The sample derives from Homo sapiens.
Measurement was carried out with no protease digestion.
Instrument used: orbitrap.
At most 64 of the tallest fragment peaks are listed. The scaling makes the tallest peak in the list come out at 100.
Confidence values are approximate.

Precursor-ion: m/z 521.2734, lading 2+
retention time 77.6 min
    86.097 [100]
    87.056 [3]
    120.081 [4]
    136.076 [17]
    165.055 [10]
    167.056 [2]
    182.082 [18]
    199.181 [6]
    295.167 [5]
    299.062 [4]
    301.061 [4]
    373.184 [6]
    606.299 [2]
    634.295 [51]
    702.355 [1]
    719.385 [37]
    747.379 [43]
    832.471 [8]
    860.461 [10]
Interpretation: RTDFNILY
Probability correct: 85%
Could also be: RFSENLIY (15%)
Modifications: none; Precursor mass error: +3.0 ppm; Share of listed intensity explained: 92%; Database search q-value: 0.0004; Source protein: Alpha-1,6-mannosylglycoprotein 6-beta-N-acetylglucosaminyltransferase A (MGAT5, Q09328); Taxon: Homo sapiens; Precursor neutral mass: 1040.532 Da; Order not fixed by the main ion series: R1-D3, F4-N5
Assigned peaks (top candidate): 86.097 -> immonium L/I | 87.056 -> immonium N | 120.081 -> immonium F | 136.076 -> immonium Y | 182.082 -> y1 | 295.167 -> y2 | 373.184 -> b3 | 606.299 -> a5 | 634.295 -> b5 | 719.385 -> a6 | 747.379 -> b6 | 832.471 -> a7 | 860.461 -> b7